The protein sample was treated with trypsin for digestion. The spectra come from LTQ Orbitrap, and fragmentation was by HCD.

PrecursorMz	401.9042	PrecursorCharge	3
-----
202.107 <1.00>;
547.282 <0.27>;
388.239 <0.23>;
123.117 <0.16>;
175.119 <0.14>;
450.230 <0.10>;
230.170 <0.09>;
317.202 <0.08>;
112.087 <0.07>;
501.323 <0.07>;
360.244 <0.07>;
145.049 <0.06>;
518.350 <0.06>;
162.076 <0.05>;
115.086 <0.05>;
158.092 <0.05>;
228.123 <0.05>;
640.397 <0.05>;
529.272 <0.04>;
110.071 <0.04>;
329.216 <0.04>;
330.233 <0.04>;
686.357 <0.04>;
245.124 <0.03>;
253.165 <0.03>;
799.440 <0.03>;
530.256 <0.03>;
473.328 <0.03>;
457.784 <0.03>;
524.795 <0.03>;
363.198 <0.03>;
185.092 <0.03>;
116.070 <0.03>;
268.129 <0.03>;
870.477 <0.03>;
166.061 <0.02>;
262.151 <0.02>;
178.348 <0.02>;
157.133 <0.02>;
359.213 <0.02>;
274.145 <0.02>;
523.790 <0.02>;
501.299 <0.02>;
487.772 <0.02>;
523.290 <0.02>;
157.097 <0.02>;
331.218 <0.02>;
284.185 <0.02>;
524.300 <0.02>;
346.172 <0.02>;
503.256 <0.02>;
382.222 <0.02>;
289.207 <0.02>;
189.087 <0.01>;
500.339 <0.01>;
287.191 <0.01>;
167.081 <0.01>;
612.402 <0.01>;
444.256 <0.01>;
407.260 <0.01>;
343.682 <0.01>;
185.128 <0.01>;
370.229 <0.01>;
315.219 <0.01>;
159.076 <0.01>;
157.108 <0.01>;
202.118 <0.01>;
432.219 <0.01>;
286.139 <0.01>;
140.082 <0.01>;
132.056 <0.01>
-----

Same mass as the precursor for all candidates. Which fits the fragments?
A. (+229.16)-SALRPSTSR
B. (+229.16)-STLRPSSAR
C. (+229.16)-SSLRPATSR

A, i.e. (+229.16)-SALRPSTSR.

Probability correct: 0.99
Marked peaks: 175.12 is y1, 262.15 is y2, 363.20 is y3, 450.23 is y4, 547.28 is y5, 274.15 is y5^2, 444.26 is y8^2, 317.20 is b1, 388.24 is b2, 501.32 is b3, 329.22 is b4^2, 157.11 is y1-H2O, 158.09 is y1-NH3, 245.12 is y2-NH3, 346.17 is y3-NH3, 432.22 is y4-H2O, 529.27 is y5-H2O, 530.26 is y5-NH3, 686.36 is y6-NH3, 343.68 is y6-NH3^2, 799.44 is y7-NH3, 870.48 is y8-NH3, 370.23 is b2-H2O, 640.40 is b4-NH3, 289.21 is a1, 360.24 is a2, 473.33 is a3, 268.13 is int. PST-H2O, 286.14 is int. PST, 112.09 is imm(R-NH3), 230.17 is cleaved tag